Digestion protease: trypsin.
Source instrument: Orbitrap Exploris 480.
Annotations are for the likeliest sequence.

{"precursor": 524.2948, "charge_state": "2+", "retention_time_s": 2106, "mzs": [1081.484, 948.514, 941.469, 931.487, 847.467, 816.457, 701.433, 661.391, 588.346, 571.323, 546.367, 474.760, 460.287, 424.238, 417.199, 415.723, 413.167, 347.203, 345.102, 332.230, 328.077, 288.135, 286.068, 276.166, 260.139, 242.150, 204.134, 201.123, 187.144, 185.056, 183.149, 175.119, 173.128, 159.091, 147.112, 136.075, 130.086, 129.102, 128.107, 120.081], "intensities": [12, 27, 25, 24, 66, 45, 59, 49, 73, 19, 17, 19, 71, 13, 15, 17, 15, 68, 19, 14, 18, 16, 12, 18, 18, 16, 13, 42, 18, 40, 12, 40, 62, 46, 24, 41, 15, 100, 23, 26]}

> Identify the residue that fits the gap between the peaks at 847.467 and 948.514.
The difference is 101.047, which corresponds to threonine (T), residue mass 101.048.

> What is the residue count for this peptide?
9 amino acid residues.

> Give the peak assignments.
147.112 -> y1 +K, 204.134 -> y2 +G, 332.230 -> y3 +K, 546.367 -> y5 +TL, 661.391 -> y6 +D, 847.467 -> y7 +W, 424.238 -> y7++, 948.514 -> y8 +T, 474.760 -> y8++, 201.123 -> b2 +VT, 129.102 -> y1-H2O, 130.086 -> y1-NH3, 415.723 -> y7-NH3++, 931.487 -> y8-NH3, 173.128 -> a2, 159.091 -> W immonium

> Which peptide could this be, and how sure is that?
VTWDTLKGK
Est. probability: 99%

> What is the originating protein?
Serotransferrin (A0A8C4EL87), residues 473 to 481 (shared; other genes: 6).